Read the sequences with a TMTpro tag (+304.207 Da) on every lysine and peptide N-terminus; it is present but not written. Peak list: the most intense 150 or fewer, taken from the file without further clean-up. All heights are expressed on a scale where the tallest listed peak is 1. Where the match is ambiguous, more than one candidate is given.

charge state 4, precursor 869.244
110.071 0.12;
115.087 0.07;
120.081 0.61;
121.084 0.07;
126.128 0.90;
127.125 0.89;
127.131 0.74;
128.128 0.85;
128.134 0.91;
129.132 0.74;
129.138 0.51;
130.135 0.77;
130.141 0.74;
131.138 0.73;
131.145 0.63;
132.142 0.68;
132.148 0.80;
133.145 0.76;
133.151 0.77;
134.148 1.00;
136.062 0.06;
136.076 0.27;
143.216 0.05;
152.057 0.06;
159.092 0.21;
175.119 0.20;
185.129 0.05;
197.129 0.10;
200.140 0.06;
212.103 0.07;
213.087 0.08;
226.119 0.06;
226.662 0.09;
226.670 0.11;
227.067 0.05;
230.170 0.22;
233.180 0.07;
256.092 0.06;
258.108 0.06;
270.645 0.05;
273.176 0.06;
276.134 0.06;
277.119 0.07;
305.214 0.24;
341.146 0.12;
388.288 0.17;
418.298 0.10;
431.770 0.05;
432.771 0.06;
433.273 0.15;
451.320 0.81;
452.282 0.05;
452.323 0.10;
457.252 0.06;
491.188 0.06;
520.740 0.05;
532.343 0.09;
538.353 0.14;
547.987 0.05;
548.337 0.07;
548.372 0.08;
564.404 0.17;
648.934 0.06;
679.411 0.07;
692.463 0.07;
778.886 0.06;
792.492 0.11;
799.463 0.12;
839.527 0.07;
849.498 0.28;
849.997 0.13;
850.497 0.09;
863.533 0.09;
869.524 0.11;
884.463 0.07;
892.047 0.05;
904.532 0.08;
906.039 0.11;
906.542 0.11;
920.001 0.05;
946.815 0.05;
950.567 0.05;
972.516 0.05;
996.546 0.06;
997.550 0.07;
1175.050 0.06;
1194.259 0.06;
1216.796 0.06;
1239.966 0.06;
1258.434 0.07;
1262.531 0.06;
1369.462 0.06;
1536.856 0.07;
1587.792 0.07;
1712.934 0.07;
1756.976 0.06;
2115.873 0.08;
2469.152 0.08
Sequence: QVFLATWKDIPNENELQFQIK
Conf.: 99%
Modifications: only the fixed ones
Intensity explained: 77%
Bond coverage: 11 of 20
Source protein: AP-2 complex subunit beta (AP2B1, P63010)
Protein positions: 835-855
Taxon: Homo sapiens
Order not fixed by the main ion series: T6-D9, P11-Q17
Labelled peaks: 451.320 y(1), 564.404 y(2), 692.463 y(3), 839.527 y(4), 433.273 b(1), 532.343 b(2), 679.411 b(3), 792.492 b(4), 863.533 b(5), 849.498 b(9)++, 906.039 b(10)++, 950.567 y(5)-NH3, 341.146 internal PNE, 120.081 immonium F, 159.092 immonium W, 305.214 tag ion, 126.128 tag reporter, 127.125 tag reporter, 127.131 tag reporter, 128.128 tag reporter, 128.134 tag reporter, 129.132 tag reporter, 129.138 tag reporter, 130.135 tag reporter, 130.141 tag reporter, 131.138 tag reporter, 131.145 tag reporter, 132.142 tag reporter, 132.148 tag reporter, 133.145 tag reporter, 133.151 tag reporter, 134.148 tag reporter, 121.084 immonium F iso1, 452.323 y(1) iso1, 849.997 b(9)++ iso1, 850.497 b(9)++ iso2, 906.542 b(10)++ iso1

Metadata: Sample: Homo sapiens. Sample conditions: strain: LNCaP; material: nuclear lysate. Digestion enzyme: trypsin. Fragment spectra were generated by HCD and measured on Orbitrap Exploris 480.